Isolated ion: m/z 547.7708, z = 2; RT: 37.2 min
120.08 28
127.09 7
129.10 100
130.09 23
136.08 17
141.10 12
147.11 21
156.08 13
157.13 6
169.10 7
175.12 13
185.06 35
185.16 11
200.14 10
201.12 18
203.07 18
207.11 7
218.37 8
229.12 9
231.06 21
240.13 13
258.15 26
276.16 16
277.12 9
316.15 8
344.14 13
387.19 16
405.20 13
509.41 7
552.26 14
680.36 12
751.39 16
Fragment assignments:
y(1) +K	147.11
y(2) +E	276.16
y(3) +E	405.20
y(4) +F	552.26
y(5) +K	680.36
y(6) +A	751.39
b(2) +DD	231.06
b(3) +L	344.14
y(1)-H2O	129.10
y(1)-NH3	130.09
y(2)-H2O	258.15
y(3)-H2O	387.19
a(2)	203.07
a(3)	316.15
AK internal	200.14
DL-CO internal	201.12
DL internal	229.12
FE internal	277.12
immonium F	120.08
Proposed sequence: DDLAKFEEK
Confidence: high, 99%
Other contenders: -
PTMs: none; Molecular formula: C48H75N11O18; Calculated monoisotopic mass: 1093.5292 Da; Cleavages seen: 7 of 8; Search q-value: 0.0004; Precursor neutral mass: 1093.527 Da; Specificity: one end was not made by the enzyme

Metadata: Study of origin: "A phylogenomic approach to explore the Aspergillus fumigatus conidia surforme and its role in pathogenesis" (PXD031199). Sample conditions: material: conidial surface peptides (trypsin shaving); medium: potato dextrose agar. Protease for the digest: trypsin. The instrument was Q Exactive HF.